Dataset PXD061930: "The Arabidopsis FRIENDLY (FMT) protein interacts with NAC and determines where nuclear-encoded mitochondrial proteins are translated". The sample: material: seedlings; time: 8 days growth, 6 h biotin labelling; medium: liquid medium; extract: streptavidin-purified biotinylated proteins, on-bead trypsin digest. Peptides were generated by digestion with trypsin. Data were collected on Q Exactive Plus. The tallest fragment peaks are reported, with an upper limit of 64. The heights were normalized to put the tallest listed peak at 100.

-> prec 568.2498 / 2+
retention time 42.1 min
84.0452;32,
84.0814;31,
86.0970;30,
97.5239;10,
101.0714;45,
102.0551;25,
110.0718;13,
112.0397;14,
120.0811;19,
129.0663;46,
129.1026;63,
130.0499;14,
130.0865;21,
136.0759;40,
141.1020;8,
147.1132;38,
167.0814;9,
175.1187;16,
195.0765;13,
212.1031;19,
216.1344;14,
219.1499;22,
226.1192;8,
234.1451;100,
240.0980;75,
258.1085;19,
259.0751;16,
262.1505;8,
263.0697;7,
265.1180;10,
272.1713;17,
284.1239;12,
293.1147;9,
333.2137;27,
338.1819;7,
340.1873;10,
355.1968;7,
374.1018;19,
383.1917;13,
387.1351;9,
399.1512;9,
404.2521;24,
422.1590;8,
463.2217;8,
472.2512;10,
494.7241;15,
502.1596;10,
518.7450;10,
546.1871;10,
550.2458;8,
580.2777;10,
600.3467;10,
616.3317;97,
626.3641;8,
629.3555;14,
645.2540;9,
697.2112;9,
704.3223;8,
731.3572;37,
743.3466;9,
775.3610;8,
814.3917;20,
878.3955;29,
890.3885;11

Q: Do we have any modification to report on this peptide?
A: The answer is yes: acetylation on the N-terminus and oxidation on M3.

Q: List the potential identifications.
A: [+42.0106]-SQM[+15.9949]DPDAVSK
Certainty: 99%
Competing matches: none

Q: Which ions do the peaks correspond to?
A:
y1 147.11
y2 234.15
y3 333.21
y4 404.25
y6 616.33
y7 731.36
y8 878.40
b1 130.05
b2 258.11
y1-H2O 129.10
y1-NH3 130.09
y2-H2O 216.13
y8-CH4SO 814.39
y9-H2O 2+ 494.72
b2-H2O 240.10
b3-H2O 387.14
b4-H2O 502.16
a1 102.06
int. M[+15.9949]D 263.07
int. PDA 284.12
int. PDAV 383.19
int. DPDA 399.15
immonium Q-NH3 84.05
immonium K-NH3 84.08
immonium Q 101.07

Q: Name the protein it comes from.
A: Nuclear transport factor 2B (NTF2B, Q9C7F5), residues 2 to 11.

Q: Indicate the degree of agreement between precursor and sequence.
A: The calculated m/z is 568.2504, so the error is -1.1 ppm.

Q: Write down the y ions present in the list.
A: y1, y2, y3, y4, y6, y7 and y8.

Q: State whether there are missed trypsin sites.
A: No missed cleavages.